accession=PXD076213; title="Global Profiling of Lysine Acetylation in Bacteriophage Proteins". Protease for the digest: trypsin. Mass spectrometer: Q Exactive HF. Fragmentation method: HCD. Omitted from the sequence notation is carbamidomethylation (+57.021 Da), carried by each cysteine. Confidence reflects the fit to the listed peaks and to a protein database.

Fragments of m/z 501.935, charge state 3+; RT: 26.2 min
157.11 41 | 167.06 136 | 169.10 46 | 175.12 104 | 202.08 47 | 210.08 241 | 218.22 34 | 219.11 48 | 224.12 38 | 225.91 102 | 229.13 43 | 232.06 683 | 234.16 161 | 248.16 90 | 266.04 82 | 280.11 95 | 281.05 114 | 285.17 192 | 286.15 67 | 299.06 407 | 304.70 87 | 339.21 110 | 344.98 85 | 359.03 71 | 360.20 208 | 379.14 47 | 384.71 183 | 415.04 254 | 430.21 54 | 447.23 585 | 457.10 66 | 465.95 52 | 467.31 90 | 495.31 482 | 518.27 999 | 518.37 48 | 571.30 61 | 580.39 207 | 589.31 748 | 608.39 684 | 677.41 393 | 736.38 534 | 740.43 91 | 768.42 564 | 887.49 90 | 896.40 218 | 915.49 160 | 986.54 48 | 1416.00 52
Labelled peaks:
mz,ion
175.12,y1 +R
360.20,y4 +GGA
447.23,y5 +S
224.12,y5^2+
518.27,y6 +A
589.31,y7 +A
736.38,y8 +F
896.40,y9 +C
285.17,b2 +RQ
495.31,b4 +PL
248.16,b4^2+
608.39,b5 +I
304.70,b5^2+
768.42,b6 +C
384.71,b6^2+
915.49,b7 +F
157.11,y1-18
229.13,y2-17
286.15,y3-17
430.21,y5-17
571.30,y7-18
467.31,a4
580.39,a5
740.43,a6
887.49,a7
202.08,SGG internal
219.11,FA internal
379.14,CFA internal
Call: RQPLICFAASGGAR
Estimated probability: 99%
PTMs: only the fixed ones
Theoretical neutral mass: 1502.7776 Da
Matched intensity: 67%